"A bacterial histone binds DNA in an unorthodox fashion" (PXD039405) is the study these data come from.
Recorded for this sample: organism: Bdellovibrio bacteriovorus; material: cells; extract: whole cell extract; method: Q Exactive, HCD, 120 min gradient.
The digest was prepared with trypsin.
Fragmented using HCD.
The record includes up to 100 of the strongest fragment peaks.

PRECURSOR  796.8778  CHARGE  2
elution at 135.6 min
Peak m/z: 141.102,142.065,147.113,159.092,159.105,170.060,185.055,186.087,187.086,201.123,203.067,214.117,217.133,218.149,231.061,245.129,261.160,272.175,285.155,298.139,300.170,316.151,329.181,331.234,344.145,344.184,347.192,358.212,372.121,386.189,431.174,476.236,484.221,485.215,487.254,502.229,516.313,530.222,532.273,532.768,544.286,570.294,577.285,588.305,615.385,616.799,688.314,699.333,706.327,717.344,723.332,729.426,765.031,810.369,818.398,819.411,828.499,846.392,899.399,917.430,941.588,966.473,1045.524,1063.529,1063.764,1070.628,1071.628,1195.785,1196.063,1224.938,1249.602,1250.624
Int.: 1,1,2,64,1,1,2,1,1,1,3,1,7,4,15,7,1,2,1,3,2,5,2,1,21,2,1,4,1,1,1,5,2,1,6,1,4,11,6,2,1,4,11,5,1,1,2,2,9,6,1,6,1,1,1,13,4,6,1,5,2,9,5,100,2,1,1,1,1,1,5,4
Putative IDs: {"DDLWPFLETEEAK": 0.99}
Modifications: none
Chemical formula: C73H105N15O25
Precursor error: +0.3 ppm
Intensity explained: 82%
Organism: Bdellovibrio bacteriovorus
Peak labels:
147.113: y1
218.149: y2
347.192: y3
476.236: y4
577.285: y5
706.327: y6
819.411: y7
966.473: y8
1063.529: y9
532.273: y9^2+
1249.602: y10
231.061: b2
344.145: b3
530.222: b4
201.123: y2-NH3
329.181: y3-H2O
688.314: y6-H2O
1045.524: y9-H2O
616.799: y10-NH3^2+
203.067: a2
316.151: a3
502.229: a4
217.133: int PF-CO
245.129: int PF
261.160: int FL
272.175: int LW-CO
300.170: int LW
344.184: int LET
358.212: int PFL
431.174: int TEEA
487.254: int PFLE
588.305: int PFLET
717.344: int PFLETE
159.092: imm. W